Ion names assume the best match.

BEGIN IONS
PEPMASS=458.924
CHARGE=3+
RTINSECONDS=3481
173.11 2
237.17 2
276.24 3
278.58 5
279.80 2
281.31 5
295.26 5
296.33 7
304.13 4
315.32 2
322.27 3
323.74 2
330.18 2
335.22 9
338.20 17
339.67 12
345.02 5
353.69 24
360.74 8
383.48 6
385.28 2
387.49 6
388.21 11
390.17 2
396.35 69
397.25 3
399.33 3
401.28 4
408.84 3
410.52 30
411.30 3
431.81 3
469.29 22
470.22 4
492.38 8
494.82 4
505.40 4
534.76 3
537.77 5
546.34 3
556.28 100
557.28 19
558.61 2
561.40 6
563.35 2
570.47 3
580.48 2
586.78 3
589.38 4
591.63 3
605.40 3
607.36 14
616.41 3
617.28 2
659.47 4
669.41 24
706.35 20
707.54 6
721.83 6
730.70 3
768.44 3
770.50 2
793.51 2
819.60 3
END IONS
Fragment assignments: 338.20 -> y2; 469.29 -> y3; 556.28 -> y4; 669.41 -> y5; 335.22 -> y5²⁺; 768.44 -> y6; 492.38 -> b4; 607.36 -> b5; 706.35 -> b6; 353.69 -> b6²⁺; 819.60 -> b7; 410.52 -> b7²⁺; 589.38 -> b5-H2O; 470.22 -> y3 M+1; 557.28 -> y4 M+1; 707.54 -> b6 M+1
Assignment: HKLIDVISMYR
Match confidence: 0.99
Modified residues: none
Molecular formula: C62H103N17O16S
Calculated mass: 1373.7489 Da
Intensity explained: 54%
Cleavages seen: 6 of 10
Protein's organism: Homo sapiens
Observed mass: 1373.750 Da
Order not shown by the fragments: H1-I4, Y10-R11

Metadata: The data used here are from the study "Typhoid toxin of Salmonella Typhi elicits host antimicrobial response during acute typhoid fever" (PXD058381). Derived from Homo sapiens. Plasma immunodepleted of 14 abundant proteins (MARS-14), acetone precipitated, S-Trap trypsin digestion; nanoLC (125 min gradient, C18) on Orbitrap Elite, label-free quantification with MaxQuant. Sample details: material: blood plasma, immunodepleted of 14 abundant proteins. Protease: trypsin. The measurements used LTQ Orbitrap Elite as the mass spectrometer and CID for fragmentation. Fragment masses are of low resolution, good to about 0.5 m/z.